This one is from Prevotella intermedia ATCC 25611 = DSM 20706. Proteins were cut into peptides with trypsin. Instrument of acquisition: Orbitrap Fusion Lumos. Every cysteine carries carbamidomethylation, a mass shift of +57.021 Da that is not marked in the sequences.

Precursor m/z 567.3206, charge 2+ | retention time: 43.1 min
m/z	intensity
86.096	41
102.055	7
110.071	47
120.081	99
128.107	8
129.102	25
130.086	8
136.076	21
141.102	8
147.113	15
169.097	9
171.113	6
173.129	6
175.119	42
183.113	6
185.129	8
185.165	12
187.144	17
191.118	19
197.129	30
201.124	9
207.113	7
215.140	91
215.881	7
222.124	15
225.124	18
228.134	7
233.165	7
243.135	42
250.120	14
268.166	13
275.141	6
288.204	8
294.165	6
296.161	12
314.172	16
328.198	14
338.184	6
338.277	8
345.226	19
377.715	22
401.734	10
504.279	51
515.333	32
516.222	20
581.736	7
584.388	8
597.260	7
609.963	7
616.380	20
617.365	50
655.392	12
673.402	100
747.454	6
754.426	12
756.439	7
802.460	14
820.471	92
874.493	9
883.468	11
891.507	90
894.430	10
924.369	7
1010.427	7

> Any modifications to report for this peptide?
Negative.

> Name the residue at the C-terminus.
That is arginine (R).

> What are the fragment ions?
86.096 -> imm. L/I, 102.055 -> a1+, 120.081 -> imm. F, 171.113 -> int GL, 175.119 -> y1+, 185.129 -> int LA, 215.140 -> a2+, 225.124 -> b2-H2O+, 228.134 -> int GLG, 243.135 -> b2+, 288.204 -> y2+, 296.161 -> b3-H2O+, 314.172 -> b3+, 328.198 -> y3-NH3+, 345.226 -> y3+, 401.734 -> y8-H2O++, 515.333 -> y5+, 616.380 -> y6+, 655.392 -> y7-H2O+, 673.402 -> y7+, 802.460 -> y8-H2O+, 820.471 -> y8+, 891.507 -> y9+

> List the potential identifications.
{"ELAFGTGLGIR": 0.99}

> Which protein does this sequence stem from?
Bacterial surface antigen (D15) domain-containing protein (PI172_2307, A0AAD1BMG0), residues 754 to 764; number of other genes with the same peptide: 13.